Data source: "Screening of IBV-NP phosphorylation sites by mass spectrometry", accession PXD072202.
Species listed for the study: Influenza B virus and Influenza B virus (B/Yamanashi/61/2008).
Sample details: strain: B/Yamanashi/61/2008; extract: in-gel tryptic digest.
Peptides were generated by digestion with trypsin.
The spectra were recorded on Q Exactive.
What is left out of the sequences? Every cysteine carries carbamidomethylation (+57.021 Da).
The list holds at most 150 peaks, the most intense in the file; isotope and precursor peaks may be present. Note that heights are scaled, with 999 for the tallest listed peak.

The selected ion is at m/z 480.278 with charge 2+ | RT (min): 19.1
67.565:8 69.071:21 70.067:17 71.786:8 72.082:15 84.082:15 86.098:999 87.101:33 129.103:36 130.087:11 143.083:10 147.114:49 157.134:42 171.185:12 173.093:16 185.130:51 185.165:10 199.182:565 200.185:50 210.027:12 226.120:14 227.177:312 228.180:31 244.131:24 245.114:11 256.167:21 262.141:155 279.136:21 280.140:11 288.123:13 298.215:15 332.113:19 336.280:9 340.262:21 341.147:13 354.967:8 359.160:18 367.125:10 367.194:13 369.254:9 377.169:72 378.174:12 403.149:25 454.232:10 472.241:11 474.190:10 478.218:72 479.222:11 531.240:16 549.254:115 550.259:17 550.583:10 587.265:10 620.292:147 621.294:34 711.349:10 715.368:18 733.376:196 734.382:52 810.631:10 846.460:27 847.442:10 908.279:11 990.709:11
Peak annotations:
- y1 +K, 147.114
- y2 +D, 262.141
- y3 +D, 377.169
- y4 +T, 478.218
- y5 +A, 549.254
- y6 +A, 620.292
- y7 +L, 733.376
- y7²⁺, 367.194
- y8 +L, 846.460
- b2 +IL, 227.177
- b3 +L, 340.262
- y1-H2O, 129.103
- y1-NH3, 130.087
- y2-H2O, 244.131
- y2-NH3, 245.114
- y3-H2O, 359.160
- y5-H2O, 531.240
- y7-H2O, 715.368
- a2, 199.182
- int(AA), 143.083
- int(LA-CO), 157.134
- int(AT), 173.093
- int(LA), 185.130
- int(LAA), 256.167
- int(ATD), 288.123
- int(LLA), 298.215
- int(TDD), 332.113
- int(LLAA), 369.254
- int(ATDD), 403.149
- Imm-K-NH3, 84.082
- Imm-L/I, 86.098
- Imm-L/I+i, 87.101
- a2+i, 200.185
- b2+i, 228.180
- y3+i, 378.174
- y4+i, 479.222
- y5+i, 550.259
- y6+i, 621.294
- y7+i, 734.382
Top candidate: ILLAATDDK (99%)
PTMs: none
Calculated mass: 958.5335 Da
Share of listed intensity explained: 92%
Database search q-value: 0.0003
Species: Influenza B
Precursor neutral mass: 958.541 Da
Order not fixed by the main ion series: none